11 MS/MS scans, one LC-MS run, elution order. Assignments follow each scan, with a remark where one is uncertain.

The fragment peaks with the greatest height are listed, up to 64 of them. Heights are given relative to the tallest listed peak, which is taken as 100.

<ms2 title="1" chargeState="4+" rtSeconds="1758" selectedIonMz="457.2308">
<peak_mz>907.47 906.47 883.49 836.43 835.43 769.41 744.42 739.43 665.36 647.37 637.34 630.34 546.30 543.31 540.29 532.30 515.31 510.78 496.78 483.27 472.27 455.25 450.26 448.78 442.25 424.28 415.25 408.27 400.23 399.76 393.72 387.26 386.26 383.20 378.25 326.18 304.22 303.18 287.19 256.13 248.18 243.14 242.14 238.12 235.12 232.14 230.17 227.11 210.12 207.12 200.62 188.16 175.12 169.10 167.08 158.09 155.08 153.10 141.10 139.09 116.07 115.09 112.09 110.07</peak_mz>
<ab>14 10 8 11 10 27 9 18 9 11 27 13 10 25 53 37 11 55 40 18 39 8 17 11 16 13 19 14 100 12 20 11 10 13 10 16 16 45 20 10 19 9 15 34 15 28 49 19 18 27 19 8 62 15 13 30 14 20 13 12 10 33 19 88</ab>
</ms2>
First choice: (tmt)-GQGASRPHAPGT(ph)PAGR
Estimated probability: 99%
Mods: a TMT 6/10/11-plex tag on the N-terminus and phosphorylation on T12
Fragment annotation: y(1) at 175.12, y(2) at 232.14, y(3) at 303.18, y(4) at 400.23, y(4)++ at 200.62, b(1) at 287.19, b(2) at 415.25, b(3) at 472.27, b(4) at 543.31, b(5) at 630.34, b(6)++ at 393.72, b(7) at 883.49, b(7)++ at 442.25, b(8)++ at 510.78, b(9)++ at 546.30, y(1)-NH3 at 158.09, y(4)-NH3 at 383.20, y(5)-H3PO4 at 483.27, y(5)-H3PO4++ at 242.14, y(6)-H3PO4 at 540.29, y(7)-H3PO4 at 637.34, b(3)-NH3 at 455.25, b(6)-NH3 at 769.41, a(2) at 387.26, a(4) at 515.31, int. AP-CO at 141.10, int. PG at 155.08, int. AP at 169.10, int. PH-CO at 207.12, int. PH at 235.12, Imm-H at 110.07, Imm-R-NH3 at 112.09, cleaved tag at 230.17

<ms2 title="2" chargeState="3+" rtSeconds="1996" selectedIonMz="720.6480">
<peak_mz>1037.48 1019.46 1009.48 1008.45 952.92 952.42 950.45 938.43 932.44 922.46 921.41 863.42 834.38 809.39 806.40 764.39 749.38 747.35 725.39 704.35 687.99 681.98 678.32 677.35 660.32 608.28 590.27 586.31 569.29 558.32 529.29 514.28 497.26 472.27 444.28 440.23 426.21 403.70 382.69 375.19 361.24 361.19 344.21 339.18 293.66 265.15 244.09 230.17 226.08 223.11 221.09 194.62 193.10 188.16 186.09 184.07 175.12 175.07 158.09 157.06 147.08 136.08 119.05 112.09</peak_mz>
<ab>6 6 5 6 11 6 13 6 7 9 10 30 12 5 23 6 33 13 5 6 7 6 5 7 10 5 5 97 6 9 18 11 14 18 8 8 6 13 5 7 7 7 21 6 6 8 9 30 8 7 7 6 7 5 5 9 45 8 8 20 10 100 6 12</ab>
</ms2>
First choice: (tmt)-NQGGYGGSSSSSSYGS(ph)GRR
Estimated probability: 90%
Lower-ranked matches: (tmt)-NQGGYGGSSSSSS(ph)YGSGRR - 5%
Mods: a TMT 6/10/11-plex tag on the N-terminus and phosphorylation on S16
Fragment annotation under the best match: y(1) at 175.12, y(3)++ at 194.62, b(1) at 344.21, b(2) at 472.27, b(3) at 529.29, b(4) at 586.31, b(5) at 749.38, b(6) at 806.40, b(7) at 863.42, b(8) at 950.45, b(9) at 1037.48, y(1)-NH3 at 158.09, y(5)-H3PO4 at 514.28, y(6)-H3PO4 at 677.35, y(6)-H3PO4++ at 339.18, y(7)-H3PO4++ at 382.69, y(8)-H3PO4++ at 426.21, y(9)-H3PO4 at 938.43, b(4)-NH3 at 569.29, b(8)-H2O at 932.44, b(9)-H2O at 1019.46, a(2) at 444.28, a(4) at 558.32, a(8) at 922.46, a(9) at 1009.48, precursor-H3PO4+++ at 687.99, int. SS-CO at 147.08, int. SS-H2O at 157.06, int. SS at 175.07, int. QG at 186.09, int. GY-CO at 193.10, int. GY at 221.09, Imm-R-NH3 at 112.09, Imm-Y at 136.08, cleaved tag at 230.17

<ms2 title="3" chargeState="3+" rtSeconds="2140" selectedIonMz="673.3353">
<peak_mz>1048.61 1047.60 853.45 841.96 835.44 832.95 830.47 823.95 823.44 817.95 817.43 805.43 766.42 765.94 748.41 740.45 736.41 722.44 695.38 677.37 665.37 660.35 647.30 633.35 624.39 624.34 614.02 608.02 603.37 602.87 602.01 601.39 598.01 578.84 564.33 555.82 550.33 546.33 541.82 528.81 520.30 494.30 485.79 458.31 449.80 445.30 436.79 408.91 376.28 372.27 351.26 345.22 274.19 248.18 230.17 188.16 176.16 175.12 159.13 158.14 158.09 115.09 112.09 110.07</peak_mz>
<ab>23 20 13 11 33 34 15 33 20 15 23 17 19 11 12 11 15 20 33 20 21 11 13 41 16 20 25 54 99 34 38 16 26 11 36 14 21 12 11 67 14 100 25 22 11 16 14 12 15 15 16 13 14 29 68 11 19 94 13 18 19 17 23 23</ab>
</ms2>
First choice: (tmt)-K(tmt)REDS(ph)APPSS(ph)VAR
Estimated probability: 65%
Lower-ranked matches: (tmt)-K(tmt)REDS(ph)APPS(ph)SVAR - 30%
Fragment annotation under the best match: y(1) at 175.12, y(3) at 345.22, b(2)++ at 372.27, b(3)++ at 436.79, b(4)++ at 494.30, y(1)-NH3 at 158.09, y(7)-H3PO4 at 695.38, y(8)-H3PO4 at 766.42, b(4)-NH3++ at 485.79, b(5)-H3PO4++ at 528.81, b(6)-H3PO4++ at 564.33, Imm-R-NH3 at 112.09, cleaved tag at 230.17

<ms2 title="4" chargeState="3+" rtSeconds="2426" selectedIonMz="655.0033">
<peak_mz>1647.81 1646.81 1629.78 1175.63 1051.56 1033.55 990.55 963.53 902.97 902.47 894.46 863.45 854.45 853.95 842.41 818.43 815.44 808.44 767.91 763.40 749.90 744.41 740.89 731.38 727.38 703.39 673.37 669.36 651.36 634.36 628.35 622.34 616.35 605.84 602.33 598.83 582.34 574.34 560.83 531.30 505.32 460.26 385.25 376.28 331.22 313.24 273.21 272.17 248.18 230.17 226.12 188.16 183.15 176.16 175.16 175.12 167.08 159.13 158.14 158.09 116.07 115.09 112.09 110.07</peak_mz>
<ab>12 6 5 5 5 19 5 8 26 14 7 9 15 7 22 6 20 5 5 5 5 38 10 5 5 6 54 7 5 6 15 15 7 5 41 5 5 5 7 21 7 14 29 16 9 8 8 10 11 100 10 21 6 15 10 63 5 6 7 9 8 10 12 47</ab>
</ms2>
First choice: (tmt)-TEAAAAAPQRSQS(ph)PLR
Estimated probability: 95%
Lower-ranked matches: (tmt)-TEAAAAAPQRS(ph)QSPLR - 5%
Mods: a TMT 6/10/11-plex tag on the N-terminus and phosphorylation on S13
Fragment annotation under the best match: y(1) at 175.12, y(3) at 385.25, b(1) at 331.22, b(2) at 460.26, b(3) at 531.30, b(4) at 602.33, b(5) at 673.37, b(6) at 744.41, b(7) at 815.44, b(10)++ at 598.83, y(1)-NH3 at 158.09, y(5)-H3PO4 at 582.34, y(6)-H3PO4 at 669.36, y(14)-H3PO4++ at 703.39, y(15)-H3PO4++ at 767.91, b(13)-H3PO4++ at 740.89, a(4) at 574.34, precursor-H3PO4+++ at 622.34, Imm-R-NH3 at 112.09, cleaved tag at 230.17

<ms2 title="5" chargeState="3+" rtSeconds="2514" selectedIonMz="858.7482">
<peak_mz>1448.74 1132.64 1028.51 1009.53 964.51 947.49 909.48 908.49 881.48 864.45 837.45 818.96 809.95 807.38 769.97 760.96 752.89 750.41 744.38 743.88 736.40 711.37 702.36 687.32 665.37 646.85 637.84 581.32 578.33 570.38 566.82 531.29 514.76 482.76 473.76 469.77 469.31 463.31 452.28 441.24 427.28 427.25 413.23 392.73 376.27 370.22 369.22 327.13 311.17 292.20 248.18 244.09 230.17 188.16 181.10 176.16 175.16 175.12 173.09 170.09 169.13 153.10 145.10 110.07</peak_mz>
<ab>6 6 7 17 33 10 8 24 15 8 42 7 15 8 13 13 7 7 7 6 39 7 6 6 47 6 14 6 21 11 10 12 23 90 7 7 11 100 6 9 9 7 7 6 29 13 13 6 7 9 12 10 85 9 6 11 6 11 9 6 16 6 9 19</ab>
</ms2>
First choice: (tmt)-M(ox)RPNSNT(ph)PVNETATASDSK(tmt)
Estimated probability: 85%
Lower-ranked matches: (tmt)-M(ox)RPNS(ph)NTPVNETATASDSK(tmt) - 10%
Mods: a TMT 6/10/11-plex tag on the N-terminus, oxidation on M1, phosphorylation on T7 and a TMT 6/10/11-plex tag on K19
Fragment annotation under the best match: y(1) at 376.27, y(2) at 463.31, y(3) at 578.33, y(4) at 665.37, y(5) at 736.40, y(6) at 837.45, y(7) at 908.49, y(8) at 1009.53, y(12) at 1448.74, b(2)-CH4SO at 469.31, b(6)-CH4SO at 881.48, b(7)-H3PO4 at 1028.51, b(7)-H3PO4++ at 514.76, int. PVN at 311.17, cleaved tag at 230.17

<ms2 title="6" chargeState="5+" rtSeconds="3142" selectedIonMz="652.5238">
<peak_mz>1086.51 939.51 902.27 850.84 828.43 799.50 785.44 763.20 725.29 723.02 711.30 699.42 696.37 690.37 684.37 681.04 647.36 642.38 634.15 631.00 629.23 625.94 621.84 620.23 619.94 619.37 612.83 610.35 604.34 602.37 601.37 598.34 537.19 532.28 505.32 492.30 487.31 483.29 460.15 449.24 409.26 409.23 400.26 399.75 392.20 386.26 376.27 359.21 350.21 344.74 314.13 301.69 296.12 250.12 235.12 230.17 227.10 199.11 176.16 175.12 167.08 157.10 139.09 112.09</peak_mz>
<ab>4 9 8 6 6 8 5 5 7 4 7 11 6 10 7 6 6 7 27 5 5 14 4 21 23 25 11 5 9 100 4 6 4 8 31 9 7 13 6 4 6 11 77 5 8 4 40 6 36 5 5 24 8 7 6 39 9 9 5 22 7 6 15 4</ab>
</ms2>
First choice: (tmt)-EK(tmt)T(ph)PS(ph)PK(tmt)EEDEEPESPPEK(tmt)
Estimated probability: 65%
Lower-ranked matches: (tmt)-EK(tmt)T(ph)PSPK(tmt)EEDEEPES(ph)PPEK(tmt) - 20%; none of these - 15%
Fragment annotation under the best match: y(1) at 376.27, y(2) at 505.32, y(3) at 602.37, y(3)++ at 301.69, y(4) at 699.42, y(4)++ at 350.21, b(1) at 359.21, b(3)++ at 449.24, y(2)-H2O at 487.31, b(3)-H3PO4 at 799.50, b(3)-H3PO4++ at 400.26, b(5)-H3PO4++ at 532.28, int. EP-CO at 199.11, int. EP at 227.10, int. PES-H2O at 296.12, int. PES at 314.13, int. PK(tmt)EED at 828.43, cleaved tag at 230.17

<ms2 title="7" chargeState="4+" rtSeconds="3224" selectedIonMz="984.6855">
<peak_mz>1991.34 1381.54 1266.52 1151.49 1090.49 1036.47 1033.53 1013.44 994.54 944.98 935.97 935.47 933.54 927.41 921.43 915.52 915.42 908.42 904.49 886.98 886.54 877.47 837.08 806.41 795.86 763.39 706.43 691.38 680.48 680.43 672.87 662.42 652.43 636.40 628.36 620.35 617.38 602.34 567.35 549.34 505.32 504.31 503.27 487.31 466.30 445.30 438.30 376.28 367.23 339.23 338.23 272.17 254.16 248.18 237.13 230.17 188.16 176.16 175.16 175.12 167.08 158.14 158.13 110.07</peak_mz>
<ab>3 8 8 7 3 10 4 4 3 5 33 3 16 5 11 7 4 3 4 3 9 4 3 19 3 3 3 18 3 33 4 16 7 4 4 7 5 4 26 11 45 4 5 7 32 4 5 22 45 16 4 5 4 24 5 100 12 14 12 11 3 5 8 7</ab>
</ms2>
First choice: (tmt)-HVTLPSS(ph)PRSNT(ph)PM(ox)GDK(tmt)DDDDDDDADEK(tmt)
Estimated probability: 55%
Lower-ranked matches: (tmt)-HVTLPSS(ph)PRS(ph)NTPM(ox)GDK(tmt)DDDDDDDADEK(tmt) - 20%; (tmt)-HVTLPS(ph)SPRSNT(ph)PM(ox)GDK(tmt)DDDDDDDADEK(tmt) - 10%; (tmt)-HVTLPSSPRS(ph)NT(ph)PM(ox)GDK(tmt)DDDDDDDADEK(tmt) - 10%
Fragment annotation under the best match: y(1) at 376.28, y(2) at 505.32, y(3) at 620.35, y(4) at 691.38, y(5) at 806.41, y(6) at 921.43, y(7) at 1036.47, y(8) at 1151.49, y(9) at 1266.52, y(10) at 1381.54, y(12)++ at 927.41, y(14)++ at 1013.44, b(1) at 367.23, b(2) at 466.30, b(3) at 567.35, b(4) at 680.43, y(2)-H2O at 487.31, y(3)-H2O at 602.34, b(3)-H2O at 549.34, b(4)-H2O at 662.42, b(7)-H3PO4 at 933.54, a(1) at 339.23, a(2) at 438.30, a(4) at 652.43, int. PR at 254.16, Imm-H at 110.07, cleaved tag at 230.17

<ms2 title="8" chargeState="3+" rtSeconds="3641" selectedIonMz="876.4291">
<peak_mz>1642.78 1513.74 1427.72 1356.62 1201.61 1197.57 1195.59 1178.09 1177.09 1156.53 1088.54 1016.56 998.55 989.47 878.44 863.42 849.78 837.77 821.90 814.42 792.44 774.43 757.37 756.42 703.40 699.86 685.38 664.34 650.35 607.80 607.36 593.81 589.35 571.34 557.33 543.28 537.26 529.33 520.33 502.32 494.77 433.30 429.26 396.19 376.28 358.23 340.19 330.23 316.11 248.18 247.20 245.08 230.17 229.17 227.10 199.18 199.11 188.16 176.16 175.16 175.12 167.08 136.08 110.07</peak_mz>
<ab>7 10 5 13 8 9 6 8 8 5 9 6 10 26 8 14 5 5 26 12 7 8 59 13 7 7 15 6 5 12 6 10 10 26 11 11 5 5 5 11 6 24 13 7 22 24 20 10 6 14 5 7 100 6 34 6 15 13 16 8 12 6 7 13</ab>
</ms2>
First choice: (tmt)-QAQQERDELADEIANS(ph)SGK(tmt)
Estimated probability: 85%
Lower-ranked matches: (tmt)-QAQQERDELADEIANSS(ph)GK(tmt) - 15%
Mods: a TMT 6/10/11-plex tag on the N-terminus, phosphorylation on S16 and a TMT 6/10/11-plex tag on K19
Fragment annotation under the best match: y(1) at 376.28, y(2) at 433.30, y(3) at 520.33, b(1) at 358.23, b(2) at 429.26, b(3) at 557.33, b(4) at 685.38, b(5) at 814.42, b(7)++ at 543.28, b(8)++ at 607.80, b(9)++ at 664.34, b(10)++ at 699.86, b(11) at 1513.74, b(11)++ at 757.37, b(12) at 1642.78, b(12)++ at 821.90, b(13)++ at 878.44, y(3)-H2O at 502.32, y(4)-H3PO4 at 589.35, y(5)-H3PO4 at 703.40, y(6)-H3PO4 at 774.43, y(8)-H3PO4 at 1016.56, b(8)-NH3 at 1197.57, a(1) at 330.23, a(3) at 529.33, int. DE at 245.08, int. ADE at 316.11, cleaved tag at 230.17

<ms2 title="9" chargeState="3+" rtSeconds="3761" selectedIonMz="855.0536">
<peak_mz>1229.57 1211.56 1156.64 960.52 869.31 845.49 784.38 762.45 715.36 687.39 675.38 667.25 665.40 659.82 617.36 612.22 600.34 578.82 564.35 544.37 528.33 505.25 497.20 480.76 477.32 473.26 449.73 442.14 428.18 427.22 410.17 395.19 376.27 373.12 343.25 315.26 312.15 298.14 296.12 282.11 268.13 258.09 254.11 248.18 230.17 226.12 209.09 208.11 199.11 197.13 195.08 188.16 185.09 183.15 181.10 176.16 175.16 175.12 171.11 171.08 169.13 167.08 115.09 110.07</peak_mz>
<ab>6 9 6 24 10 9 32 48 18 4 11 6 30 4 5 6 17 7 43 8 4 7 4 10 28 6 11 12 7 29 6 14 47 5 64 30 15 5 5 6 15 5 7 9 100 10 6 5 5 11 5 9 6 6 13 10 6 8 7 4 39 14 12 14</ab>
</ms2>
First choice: (tmt)-IPC(cam)DS(ph)PQSDPVDT(ph)PTSTK(tmt)
Estimated probability: 98%
Mods: a TMT 6/10/11-plex tag on the N-terminus, carbamidomethylation on C3, phosphorylation on S5, phosphorylation on T13 and a TMT 6/10/11-plex tag on K18
Fragment annotation: y(1) at 376.27, y(2) at 477.32, y(3) at 564.35, y(4) at 665.40, y(5) at 762.45, b(1) at 343.25, b(3) at 600.34, b(4) at 715.36, y(6)-H3PO4 at 845.49, y(7)-H3PO4 at 960.52, y(7)-H3PO4++ at 480.76, y(9)-H3PO4 at 1156.64, y(9)-H3PO4++ at 578.82, b(5)-H3PO4 at 784.38, b(9)-H3PO4 at 1211.56, a(1) at 315.26, int. PV-CO at 169.13, int. PT-CO at 171.11, int. PT-H2O at 181.10, int. PV at 197.13, int. PT at 199.11, int. PQ at 226.12, int. PC(cam) at 258.09, int. DPV at 312.15, int. PC(cam)D at 373.12, int. PQSD at 428.18, cleaved tag at 230.17

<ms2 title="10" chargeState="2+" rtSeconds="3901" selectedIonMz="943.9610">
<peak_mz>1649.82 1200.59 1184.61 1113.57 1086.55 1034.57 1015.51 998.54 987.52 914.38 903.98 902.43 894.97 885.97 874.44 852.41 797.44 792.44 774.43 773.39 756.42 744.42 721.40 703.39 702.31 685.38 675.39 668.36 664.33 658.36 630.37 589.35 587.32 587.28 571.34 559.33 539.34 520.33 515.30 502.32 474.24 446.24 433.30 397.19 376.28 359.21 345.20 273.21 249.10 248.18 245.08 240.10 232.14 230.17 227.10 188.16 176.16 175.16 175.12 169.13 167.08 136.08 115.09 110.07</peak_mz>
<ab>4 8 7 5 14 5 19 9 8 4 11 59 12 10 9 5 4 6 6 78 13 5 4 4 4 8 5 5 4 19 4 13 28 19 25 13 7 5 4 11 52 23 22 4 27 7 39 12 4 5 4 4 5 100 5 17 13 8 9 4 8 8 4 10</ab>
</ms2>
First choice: (tmt)-DELADEIANS(ph)SGK(tmt)
Estimated probability: 85%
Lower-ranked matches: (tmt)-DELADEIANSS(ph)GK(tmt) - 10%
Mods: a TMT 6/10/11-plex tag on the N-terminus, phosphorylation on S10 and a TMT 6/10/11-plex tag on K13
Fragment annotation under the best match: y(1) at 376.28, y(2) at 433.30, y(3) at 520.33, b(1) at 345.20, b(2) at 474.24, b(3) at 587.32, b(4) at 658.36, b(5) at 773.39, b(6) at 902.43, b(7) at 1015.51, b(8) at 1086.55, b(9) at 1200.59, y(3)-H2O at 502.32, y(4)-H3PO4 at 589.35, y(5)-H3PO4 at 703.39, y(6)-H3PO4 at 774.43, a(2) at 446.24, a(3) at 559.33, a(4) at 630.37, a(6) at 874.44, a(7) at 987.52, precursor-H3PO4++ at 894.97, int. DE at 245.08, cleaved tag at 230.17

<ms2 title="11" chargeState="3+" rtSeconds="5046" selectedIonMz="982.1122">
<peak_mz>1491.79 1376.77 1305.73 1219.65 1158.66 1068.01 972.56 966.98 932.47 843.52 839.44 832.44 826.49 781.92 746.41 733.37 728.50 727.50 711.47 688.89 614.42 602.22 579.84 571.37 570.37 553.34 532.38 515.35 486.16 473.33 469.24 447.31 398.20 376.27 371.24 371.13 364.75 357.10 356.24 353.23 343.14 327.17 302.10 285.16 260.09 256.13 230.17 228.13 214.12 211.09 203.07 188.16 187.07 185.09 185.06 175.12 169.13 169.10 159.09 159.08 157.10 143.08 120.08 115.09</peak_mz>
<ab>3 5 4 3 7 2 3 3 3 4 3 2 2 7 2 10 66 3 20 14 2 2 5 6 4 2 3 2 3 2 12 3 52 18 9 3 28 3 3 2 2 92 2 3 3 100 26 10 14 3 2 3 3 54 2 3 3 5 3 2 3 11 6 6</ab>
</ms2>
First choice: (ac)-AAAAAAAGDSDS(ph)WDADAFSVEDPVRK(tmt)
Estimated probability: 90%
Lower-ranked matches: (ac)-AAAAAAAGDS(ph)DSWDADAFSVEDPVRK(tmt) - 5%
Mods: acetylation on the N-terminus, phosphorylation on S12 and a TMT 6/10/11-plex tag on K26
Fragment annotation under the best match: y(1) at 376.27, y(2) at 532.38, y(4) at 728.50, y(4)++ at 364.75, y(5) at 843.52, y(6) at 972.56, y(8) at 1158.66, y(8)++ at 579.84, y(9) at 1305.73, y(10) at 1376.77, y(10)++ at 688.89, y(11) at 1491.79, y(11)++ at 746.41, y(12)++ at 781.92, y(13)++ at 839.44, y(14)++ at 932.47, b(2) at 185.09, b(3) at 256.13, b(4) at 327.17, b(5) at 398.20, b(6) at 469.24, y(2)-NH3 at 515.35, y(3)-NH3 at 614.42, y(4)-NH3 at 711.47, y(4)-NH3++ at 356.24, y(5)-NH3 at 826.49, y(15)-H3PO4++ at 966.98, y(17)-H3PO4++ at 1068.01, a(2) at 157.10, a(3) at 228.13, int. AA-CO at 115.09, int. AA at 143.08, int. DA-CO at 159.08, int. DS-H2O at 185.06, int. DA at 187.07, int. DS at 203.07, int. AAA at 214.12, int. GDS at 260.09, int. AAAA at 285.16, int. DAD at 302.10, int. PVR at 353.23, Imm-F at 120.08, Imm-W at 159.09, cleaved tag at 230.17

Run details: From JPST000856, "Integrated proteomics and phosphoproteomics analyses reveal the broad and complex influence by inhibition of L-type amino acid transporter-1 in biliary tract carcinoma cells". Source species: Homo sapiens. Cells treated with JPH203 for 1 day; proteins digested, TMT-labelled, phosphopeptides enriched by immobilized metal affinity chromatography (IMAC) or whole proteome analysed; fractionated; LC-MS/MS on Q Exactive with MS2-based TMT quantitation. Conditions of this sample: strain: KKU-100; material: biliary tract cancer cells; extract: IMAC phosphopeptide enrichment. Proteins were cut into peptides with trypsin. MS used: Q Exactive.